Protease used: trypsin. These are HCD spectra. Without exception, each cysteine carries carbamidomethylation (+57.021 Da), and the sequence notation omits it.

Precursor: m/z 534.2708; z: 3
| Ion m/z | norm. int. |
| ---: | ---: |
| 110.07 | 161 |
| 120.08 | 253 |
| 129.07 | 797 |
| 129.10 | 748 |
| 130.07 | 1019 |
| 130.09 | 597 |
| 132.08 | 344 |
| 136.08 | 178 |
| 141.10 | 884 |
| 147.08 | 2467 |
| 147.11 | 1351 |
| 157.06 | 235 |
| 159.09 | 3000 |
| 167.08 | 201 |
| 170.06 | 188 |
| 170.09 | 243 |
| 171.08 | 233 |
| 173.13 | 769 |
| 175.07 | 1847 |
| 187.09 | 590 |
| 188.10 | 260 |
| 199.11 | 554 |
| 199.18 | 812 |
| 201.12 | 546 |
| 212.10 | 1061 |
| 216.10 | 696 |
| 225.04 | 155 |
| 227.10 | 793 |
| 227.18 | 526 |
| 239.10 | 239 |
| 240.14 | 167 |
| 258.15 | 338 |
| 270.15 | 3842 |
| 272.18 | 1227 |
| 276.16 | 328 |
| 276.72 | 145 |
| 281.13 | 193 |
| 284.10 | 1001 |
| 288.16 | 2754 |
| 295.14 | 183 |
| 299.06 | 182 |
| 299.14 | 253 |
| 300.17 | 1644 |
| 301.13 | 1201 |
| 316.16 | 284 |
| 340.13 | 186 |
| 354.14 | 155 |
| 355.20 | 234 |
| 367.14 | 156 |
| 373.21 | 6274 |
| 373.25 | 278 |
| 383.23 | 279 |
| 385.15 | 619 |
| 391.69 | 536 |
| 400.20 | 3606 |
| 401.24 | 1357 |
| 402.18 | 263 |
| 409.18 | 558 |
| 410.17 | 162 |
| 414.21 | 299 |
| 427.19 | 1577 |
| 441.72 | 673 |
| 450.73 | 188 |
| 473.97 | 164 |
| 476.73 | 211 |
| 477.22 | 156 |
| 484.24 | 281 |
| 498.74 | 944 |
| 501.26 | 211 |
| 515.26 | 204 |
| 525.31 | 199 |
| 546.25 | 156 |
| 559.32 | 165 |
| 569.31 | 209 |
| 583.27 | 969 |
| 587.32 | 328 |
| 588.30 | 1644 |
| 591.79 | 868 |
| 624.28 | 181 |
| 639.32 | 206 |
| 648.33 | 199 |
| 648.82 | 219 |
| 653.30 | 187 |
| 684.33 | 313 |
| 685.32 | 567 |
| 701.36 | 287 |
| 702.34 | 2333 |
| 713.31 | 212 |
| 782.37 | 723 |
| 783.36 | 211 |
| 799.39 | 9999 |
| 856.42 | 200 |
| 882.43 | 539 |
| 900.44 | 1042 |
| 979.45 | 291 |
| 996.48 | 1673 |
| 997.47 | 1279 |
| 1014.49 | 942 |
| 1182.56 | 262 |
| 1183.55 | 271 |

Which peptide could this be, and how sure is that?
1. SSILWNTPNSQPEK, confident

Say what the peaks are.
129.10,y1-H2O
130.09,y1-NH3
147.08,a2
147.11,y1
157.06,b2-H2O
159.09,immonium W
173.13,int(SI-CO)
175.07,b2
188.10,int(NT-CO)
199.11,int(TP)
199.18,int(IL-CO)
201.12,int(SI)
212.10,int(PN)
216.10,int(NT)
227.10,int(PE)
227.18,int(IL)
258.15,y2-H2O
270.15,b3-H2O
272.18,int(LW-CO)
276.16,y2
281.13,int(PNS-H2O)
288.16,b3
299.14,int(PNS)
300.17,int(LW)
301.13,int(WN)
355.20,y3-H2O
373.21,y3
383.23,b4-H2O
391.69,y7-NH3²⁺
400.20,y7²⁺
401.24,b4
402.18,int(WNT)
414.21,int(LWN)
427.19,int(NTPN)
441.72,y8-H2O²⁺
450.73,y8²⁺
484.24,y4-NH3
498.74,y9-H2O²⁺
501.26,y4
515.26,int(LWNT)
569.31,b5-H2O
587.32,b5
588.30,y5
591.79,y10-H2O²⁺
648.33,y11-H2O²⁺
648.82,y11-NH3²⁺
684.33,b6-NH3
685.32,y6-NH3
701.36,b6
702.34,y6
782.37,y7-NH3
799.39,y7
882.43,b8-NH3
900.44,y8
996.48,b9-NH3
997.47,y9-NH3
1014.49,y9
1182.56,y10-H2O
1183.55,y10-NH3

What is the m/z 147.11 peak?
m/z 147.11 = y1; the last residue (K), charge 1+.

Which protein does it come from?
Zinc finger and BTB domain-containing protein 44 (ZBTB44, Q8NCP5), residues 126 to 139.

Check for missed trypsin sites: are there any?
No.